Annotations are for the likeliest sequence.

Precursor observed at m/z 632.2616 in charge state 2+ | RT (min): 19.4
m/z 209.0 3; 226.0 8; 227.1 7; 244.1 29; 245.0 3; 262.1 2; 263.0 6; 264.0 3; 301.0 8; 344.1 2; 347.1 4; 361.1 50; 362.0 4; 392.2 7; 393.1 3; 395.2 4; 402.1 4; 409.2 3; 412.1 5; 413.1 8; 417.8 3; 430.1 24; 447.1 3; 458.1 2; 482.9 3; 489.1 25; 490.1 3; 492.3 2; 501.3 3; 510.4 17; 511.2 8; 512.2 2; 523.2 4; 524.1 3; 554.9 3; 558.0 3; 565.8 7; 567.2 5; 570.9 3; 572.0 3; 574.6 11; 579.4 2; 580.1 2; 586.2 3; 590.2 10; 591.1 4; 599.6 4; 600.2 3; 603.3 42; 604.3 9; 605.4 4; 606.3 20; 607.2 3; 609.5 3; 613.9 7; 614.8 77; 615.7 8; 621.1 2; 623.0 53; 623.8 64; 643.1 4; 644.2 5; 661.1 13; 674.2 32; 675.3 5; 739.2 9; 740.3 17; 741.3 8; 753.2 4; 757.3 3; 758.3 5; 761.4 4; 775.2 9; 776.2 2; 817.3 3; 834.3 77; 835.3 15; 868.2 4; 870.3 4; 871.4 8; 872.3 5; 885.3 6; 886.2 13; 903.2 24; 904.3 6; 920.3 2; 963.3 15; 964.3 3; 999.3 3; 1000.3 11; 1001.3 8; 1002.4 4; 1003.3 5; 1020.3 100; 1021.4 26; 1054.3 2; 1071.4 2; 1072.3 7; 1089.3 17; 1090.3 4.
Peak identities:
- 361.1: y2
- 489.1: y3
- 603.3: y4
- 674.2: y5
- 834.3: y6
- 963.3: y7
- 1020.3: y8
- 574.6: y9^2
- 244.1: b2
- 301.0: b3
- 430.1: b4
- 590.2: b5
- 661.1: b6
- 775.2: b7
- 903.2: b8
- 1089.3: b9
- 344.1: y2-17
- 586.2: y4-17
- 1003.3: y8-17
- 226.0: b2-18
- 412.1: b4-18
- 413.1: b4-17
- 572.0: b5-18
- 643.1: b6-18
- 644.2: b6-17
- 757.3: b7-18
- 885.3: b8-18
- 886.2: b8-17
- 1071.4: b9-18
- 1072.3: b9-17
- 402.1: a4
- 623.0: p-18^2
- 362.0: y2 13C
- 490.1: y3 13C
- 591.1: b5 13C
- 604.3: y4 13C
- 675.3: y5 13C
- 776.2: b7 13C
- 835.3: y6 13C
- 904.3: b8 13C
- 964.3: y7 13C
- 1021.4: y8 13C
- 1090.3: b9 13C
Proposed peptides:
* DQGEC[Carbamidomethyl]ANQWR, probability 0.99
Elemental formula: C50H74N18O19S
Calculated monoisotopic mass: 1262.5098 Da
Mass error: -0.9 ppm
Explained intensity: 63%
Backbone bonds with an ion: 9 of 9
Neutral mass: 1262.509 Da
Order not fixed by the main ion series: none

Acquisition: Conditions of this sample: run type: standard; material: synthetic tryptic peptide pool. How were the spectra acquired? On Orbitrap Fusion ETD, using CID. Fragments were measured at unit resolution, so match them within 0.5 m/z. Origin: chemical peptide synthesis.